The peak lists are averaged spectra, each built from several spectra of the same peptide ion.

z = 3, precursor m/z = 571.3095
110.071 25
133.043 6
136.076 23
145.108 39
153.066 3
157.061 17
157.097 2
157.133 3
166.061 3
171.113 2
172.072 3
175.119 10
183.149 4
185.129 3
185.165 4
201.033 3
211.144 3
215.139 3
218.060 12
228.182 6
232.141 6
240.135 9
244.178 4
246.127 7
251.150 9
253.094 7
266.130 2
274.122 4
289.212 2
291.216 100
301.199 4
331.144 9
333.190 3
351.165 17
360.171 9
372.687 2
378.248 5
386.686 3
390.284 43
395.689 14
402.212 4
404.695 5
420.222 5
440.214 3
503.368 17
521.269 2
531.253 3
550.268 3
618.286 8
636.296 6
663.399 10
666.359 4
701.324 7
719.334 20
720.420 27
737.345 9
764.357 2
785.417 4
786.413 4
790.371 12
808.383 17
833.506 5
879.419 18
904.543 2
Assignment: (+144.10)-STSESTAALGC(+57.02)LVK(+144.10) (99%)
Share of listed intensity explained: 63%; Cleavages seen: 12 of 13; Order taken from the database: E4-S5
Annotated peaks: {"Imm-C(cam)": 133.043, "whole tag": 145.108, "internal AL-CO": 157.133, "internal LG": 171.113, "internal AL": 185.129, "internal GC(+57.02)": 218.060, "b1": 232.141, "internal C(+57.02)L-CO": 246.127, "internal C(+57.02)L": 274.122, "y1": 291.216, "internal LGC(+57.02)": 331.144, "b2": 333.190, "y2": 390.284, "b3-H2O": 402.212, "b3": 420.222, "y3": 503.368, "b4-H2O": 531.253, "b5-H2O": 618.286, "b5": 636.296, "y4": 663.399, "b6-H2O": 719.334, "y5": 720.420, "b6": 737.345, "b7-H2O": 790.371, "b7": 808.383, "y6": 833.506, "b8": 879.419, "y7": 904.543}

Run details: Source species: Plasmodium falciparum. Fragment ions were generated by HCD.